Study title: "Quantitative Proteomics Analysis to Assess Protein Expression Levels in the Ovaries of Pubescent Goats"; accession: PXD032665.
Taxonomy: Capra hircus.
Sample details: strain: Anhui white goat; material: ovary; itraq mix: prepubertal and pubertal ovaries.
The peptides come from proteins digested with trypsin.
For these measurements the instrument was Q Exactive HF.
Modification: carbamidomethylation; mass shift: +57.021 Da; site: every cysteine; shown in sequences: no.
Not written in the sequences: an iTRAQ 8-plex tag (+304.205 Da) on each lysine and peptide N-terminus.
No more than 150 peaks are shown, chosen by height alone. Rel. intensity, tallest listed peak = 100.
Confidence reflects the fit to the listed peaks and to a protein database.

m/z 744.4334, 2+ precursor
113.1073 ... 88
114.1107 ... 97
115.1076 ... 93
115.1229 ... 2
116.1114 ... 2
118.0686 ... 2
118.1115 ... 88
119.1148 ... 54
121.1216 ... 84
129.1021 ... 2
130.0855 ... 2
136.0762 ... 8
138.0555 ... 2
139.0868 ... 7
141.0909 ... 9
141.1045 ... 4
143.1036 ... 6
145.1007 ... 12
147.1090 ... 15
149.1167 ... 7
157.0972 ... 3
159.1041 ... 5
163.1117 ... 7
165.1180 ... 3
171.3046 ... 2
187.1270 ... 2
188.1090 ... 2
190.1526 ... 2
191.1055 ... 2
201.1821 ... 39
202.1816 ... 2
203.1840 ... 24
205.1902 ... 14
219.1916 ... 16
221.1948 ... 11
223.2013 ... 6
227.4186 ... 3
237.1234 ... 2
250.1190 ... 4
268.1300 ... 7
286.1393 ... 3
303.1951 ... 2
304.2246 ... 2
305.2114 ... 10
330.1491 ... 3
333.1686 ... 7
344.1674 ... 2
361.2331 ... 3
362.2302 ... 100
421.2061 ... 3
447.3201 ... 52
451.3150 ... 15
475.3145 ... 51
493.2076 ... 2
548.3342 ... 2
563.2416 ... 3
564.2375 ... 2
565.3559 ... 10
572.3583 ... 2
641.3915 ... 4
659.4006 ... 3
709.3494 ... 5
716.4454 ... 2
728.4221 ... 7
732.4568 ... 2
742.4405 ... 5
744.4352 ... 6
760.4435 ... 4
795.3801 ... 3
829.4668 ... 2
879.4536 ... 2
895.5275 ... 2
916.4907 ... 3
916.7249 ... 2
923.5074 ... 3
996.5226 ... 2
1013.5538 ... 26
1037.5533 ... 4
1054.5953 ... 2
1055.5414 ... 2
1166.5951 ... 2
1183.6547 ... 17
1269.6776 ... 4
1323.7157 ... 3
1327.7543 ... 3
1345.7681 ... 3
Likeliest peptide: GLPSTYNK (0.99)
Modified residues: only the fixed ones; Molecular formula: C53[13C]14H110N16[15N]2O19; Error: -5.5 ppm; Matched intensity: 73%; Backbone bonds with an ion: 7 of 7; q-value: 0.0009; Observed mass: 1486.852 Da; Order not fixed by the main ion series: none
Fragment ions: 113.11 is reporter ion | 114.11 is reporter ion | 115.11 is reporter ion | 115.12 is reporter ion | 116.11 is reporter ion | 118.11 is reporter ion | 119.11 is reporter ion | 121.12 is reporter ion | 136.08 is immonium Y | 286.14 is PST internal | 305.21 is cleaved tag | 362.23 is b1 | 447.32 is a2 | 451.32 is y1 | 475.31 is b2 | 548.33 is y2-NH3 | 563.24 is PSTYN internal | 565.36 is y2 | 572.36 is b3 | 641.39 is b4-H2O | 659.40 is b4 | 728.42 is y3 | 742.44 is b5-H2O | 744.44 is p++ | 760.44 is b5 | 829.47 is y4 | 916.49 is y5 | 923.51 is b6 | 996.52 is y6-NH3 | 1013.55 is y6 | 1037.55 is b7